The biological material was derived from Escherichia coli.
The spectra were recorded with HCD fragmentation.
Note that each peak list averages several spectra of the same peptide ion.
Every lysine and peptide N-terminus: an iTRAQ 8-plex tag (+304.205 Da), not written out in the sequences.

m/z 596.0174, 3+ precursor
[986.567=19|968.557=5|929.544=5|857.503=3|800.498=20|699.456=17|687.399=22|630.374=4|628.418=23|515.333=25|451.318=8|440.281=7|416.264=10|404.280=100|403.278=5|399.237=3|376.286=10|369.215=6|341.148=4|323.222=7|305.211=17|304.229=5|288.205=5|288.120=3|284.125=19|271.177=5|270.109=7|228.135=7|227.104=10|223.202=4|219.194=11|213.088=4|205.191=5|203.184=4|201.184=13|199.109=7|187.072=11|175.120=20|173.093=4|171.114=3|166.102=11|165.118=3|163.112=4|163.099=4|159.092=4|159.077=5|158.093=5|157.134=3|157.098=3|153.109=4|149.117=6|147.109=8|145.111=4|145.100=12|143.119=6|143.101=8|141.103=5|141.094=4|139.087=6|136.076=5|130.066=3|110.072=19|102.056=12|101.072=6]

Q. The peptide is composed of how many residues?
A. 14 amino acid residues.

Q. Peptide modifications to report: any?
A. Nope.

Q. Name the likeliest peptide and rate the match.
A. VPEGIGETAIVQIR, very strong

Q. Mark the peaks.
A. 101.072 is imm Q | 102.056 is imm E | 143.119 is int. GI-CO | 145.100 is int. TA-CO | 158.093 is y1-NH3 | 159.077 is int. EG-CO | 171.114 is int. GI | 173.093 is int. TA | 175.120 is y1 | 187.072 is int. EG | 199.109 is int. PE-CO | 227.104 is int. PE | 228.135 is int. VQ | 270.109 is int. GET-H2O | 271.177 is y2-NH3 | 284.125 is int. PEG | 288.120 is int. GET | 288.205 is y2 | 305.211 is intact tag | 376.286 is a1 | 399.237 is y3-NH3 | 404.280 is b1 | 416.264 is y3 | 515.333 is y4 | 628.418 is y5 | 630.374 is b3 | 687.399 is b4 | 699.456 is y6 | 800.498 is b5 | 857.503 is b6 | 929.544 is y8 | 968.557 is b7-H2O | 986.567 is b7

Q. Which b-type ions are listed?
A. b1, b3, b4, b5, b6 and b7.

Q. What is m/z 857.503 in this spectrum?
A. At m/z 857.503 the ion is b6, which denotes the first 6 residues (VPEGIG), charge 1+.

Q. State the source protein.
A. Aminomethyltransferase (gcvT, P27248), residues 330 to 343.